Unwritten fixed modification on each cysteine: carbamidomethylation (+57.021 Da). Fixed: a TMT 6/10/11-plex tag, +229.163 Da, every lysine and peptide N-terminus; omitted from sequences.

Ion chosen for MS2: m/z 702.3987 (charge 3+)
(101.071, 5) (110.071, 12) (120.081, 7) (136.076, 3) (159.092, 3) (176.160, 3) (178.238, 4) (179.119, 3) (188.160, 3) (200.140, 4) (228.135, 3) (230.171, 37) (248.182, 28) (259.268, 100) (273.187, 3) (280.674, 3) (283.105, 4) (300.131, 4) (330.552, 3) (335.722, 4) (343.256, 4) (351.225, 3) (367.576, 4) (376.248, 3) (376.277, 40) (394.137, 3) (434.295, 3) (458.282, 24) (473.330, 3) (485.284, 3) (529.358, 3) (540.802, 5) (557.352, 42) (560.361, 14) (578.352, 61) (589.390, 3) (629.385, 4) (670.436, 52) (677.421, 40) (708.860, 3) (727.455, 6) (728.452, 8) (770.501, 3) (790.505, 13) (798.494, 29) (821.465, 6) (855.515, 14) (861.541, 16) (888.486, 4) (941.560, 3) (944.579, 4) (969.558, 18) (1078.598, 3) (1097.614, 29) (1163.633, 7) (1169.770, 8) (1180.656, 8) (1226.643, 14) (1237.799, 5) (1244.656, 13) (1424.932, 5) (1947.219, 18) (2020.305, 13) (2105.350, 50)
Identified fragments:
| m/z | ion |
|---|---|
| 101.071 | imm(Q) |
| 159.092 | imm(W) |
| 230.171 | cleaved tag |
| 300.131 | internal-QGN |
| 343.256 | b1 |
| 376.277 | y1 |
| 458.282 | b2 |
| 529.358 | a3 |
| 557.352 | b3 |
| 578.352 | y2 |
| 670.436 | b4 |
| 677.421 | y3 |
| 770.501 | a5 |
| 790.505 | y4 |
| 798.494 | b5 |
| 855.515 | b6 |
| 861.541 | y5 |
| 941.560 | a7 |
| 944.579 | y6-CH4SO |
| 969.558 | b7 |
| 1097.614 | b8 |
| 1180.656 | b9-CH4SO |
| 1226.643 | b9-H2O |
| 1244.656 | b9 |
First choice: IDVIQGNQM[+15.9949]ALVW[+15.9949]K [highly likely, 90%]
Modifications: oxidation on M9 and oxidation on W13
Error: -0.7 ppm
Bonds covered: 13 of 13
From protein: Spore coat protein I (cotI, O34656)
Position in protein: 48-61
Taxon: Bacillus subtilis
Measured neutral mass: 2104.174 Da
Residues the ladder does not order: none

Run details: The sample was obtained from Bacillus subtilis PY79. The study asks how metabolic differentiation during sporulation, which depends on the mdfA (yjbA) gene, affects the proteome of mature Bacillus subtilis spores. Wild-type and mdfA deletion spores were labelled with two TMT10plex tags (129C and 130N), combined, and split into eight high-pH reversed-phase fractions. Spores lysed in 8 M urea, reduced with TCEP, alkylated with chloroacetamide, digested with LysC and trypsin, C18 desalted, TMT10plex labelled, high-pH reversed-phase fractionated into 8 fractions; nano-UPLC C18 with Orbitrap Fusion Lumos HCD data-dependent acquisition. The enzyme used for digestion was trypsin.